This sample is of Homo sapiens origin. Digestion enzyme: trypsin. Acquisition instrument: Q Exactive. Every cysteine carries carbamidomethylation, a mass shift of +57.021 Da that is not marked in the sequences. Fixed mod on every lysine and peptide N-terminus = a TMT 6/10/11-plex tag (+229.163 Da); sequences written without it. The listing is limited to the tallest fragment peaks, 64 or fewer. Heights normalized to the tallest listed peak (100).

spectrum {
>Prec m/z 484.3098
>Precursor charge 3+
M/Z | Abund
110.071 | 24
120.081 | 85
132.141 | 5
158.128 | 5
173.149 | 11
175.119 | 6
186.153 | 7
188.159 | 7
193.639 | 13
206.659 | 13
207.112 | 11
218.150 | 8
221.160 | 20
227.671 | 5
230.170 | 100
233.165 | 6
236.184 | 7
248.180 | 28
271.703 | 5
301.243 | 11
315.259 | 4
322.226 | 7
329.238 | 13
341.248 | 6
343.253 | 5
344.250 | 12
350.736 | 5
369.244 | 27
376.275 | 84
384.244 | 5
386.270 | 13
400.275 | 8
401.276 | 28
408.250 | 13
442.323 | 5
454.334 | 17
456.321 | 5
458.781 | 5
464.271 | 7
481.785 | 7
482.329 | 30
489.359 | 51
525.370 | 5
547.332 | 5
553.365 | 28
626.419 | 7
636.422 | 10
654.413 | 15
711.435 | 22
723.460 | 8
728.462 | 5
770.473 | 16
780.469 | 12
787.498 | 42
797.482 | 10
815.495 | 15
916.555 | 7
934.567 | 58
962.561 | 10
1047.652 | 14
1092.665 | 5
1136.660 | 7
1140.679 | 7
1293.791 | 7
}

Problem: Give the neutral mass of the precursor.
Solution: A neutral mass of 1449.908 Da follows from (m/z − 1.00728) × 3.

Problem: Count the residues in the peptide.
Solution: Peptide length = 9 residues.

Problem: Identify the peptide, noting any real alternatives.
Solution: RIATGSFLK - 99%

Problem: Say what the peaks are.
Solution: 120.081 -> immonium F; 193.639 -> b1++; 230.170 -> whole tag; 376.275 -> y1+; 386.270 -> b1+; 408.250 -> b6++; 481.785 -> b7++; 482.329 -> b2-NH3+; 489.359 -> y2+; 553.365 -> b3-NH3+; 636.422 -> y3+; 654.413 -> b4-NH3+; 711.435 -> b5-NH3+; 723.460 -> y4+; 728.462 -> b5+; 787.498 -> a6+; 797.482 -> b6-H2O+; 815.495 -> b6+; 934.567 -> a7+; 962.561 -> b7+